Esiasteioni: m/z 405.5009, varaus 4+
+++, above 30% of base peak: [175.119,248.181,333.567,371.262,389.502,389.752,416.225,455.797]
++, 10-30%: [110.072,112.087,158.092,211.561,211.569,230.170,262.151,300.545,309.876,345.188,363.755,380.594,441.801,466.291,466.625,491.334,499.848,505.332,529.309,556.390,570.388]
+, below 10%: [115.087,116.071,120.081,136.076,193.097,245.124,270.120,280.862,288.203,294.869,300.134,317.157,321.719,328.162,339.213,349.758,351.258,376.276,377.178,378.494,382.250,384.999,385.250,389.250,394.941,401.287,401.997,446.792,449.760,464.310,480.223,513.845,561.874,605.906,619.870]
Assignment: [TMT6plex]-K[TMT6plex]RPSVLAM[Oxidation]SR (99%)
Elemental formula: C64[13C]8H129N19[15N]2O18S
Monoisotopic mass: 1617.9754 Da
Explained intensity: 52%
Cleavages seen: 7 of 9
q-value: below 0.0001
Source protein: Transketolase (Synpcc7942_0538, Q31QU9)
Protein's organism: Synechococcus elongatus
Neutral mass: 1617.974 Da
Residues whose order the peaks leave open: K1-P3
Annotated peaks: 175.12 -> y1 +R; 262.15 -> y2 +S; 480.22 -> y4 +AM[Oxidation]; 280.86 -> b3+++ +[TMT6plex]-K[TMT6plex]RP; 464.31 -> b4++ +S; 309.88 -> b4+++; 513.85 -> b5++ +V; 570.39 -> b6++ +L; 380.59 -> b6+++; 605.91 -> b7++ +A; 158.09 -> y1-NH3; 245.12 -> y2-NH3; 345.19 -> y3-CH4SO; 416.23 -> y4-CH4SO; 529.31 -> y5-CH4SO; 363.76 -> b2-NH3++; 455.80 -> b4-NH3++; 505.33 -> b5-NH3++; 561.87 -> b6-NH3++; 389.50 -> p-CH4SO++++; 112.09 -> imm. R-NH3; 230.17 -> cleaved tag; 389.75 -> p-CH4SO++++ isotope

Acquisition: This one is from Synechococcus elongatus PCC 7942 = FACHB-805. Proteomic analysis of a Synechococcus elongatus PCC 7942 strain engineered for inducible sucrose secretion, to see how sucrose export changes the proteome. Samples were TMT-labelled and pooled, so the single run holds several conditions mixed together. Recorded for this sample: strain: PCC 7942. Peptides were generated by digestion with trypsin. Data were collected on Q Exactive HF.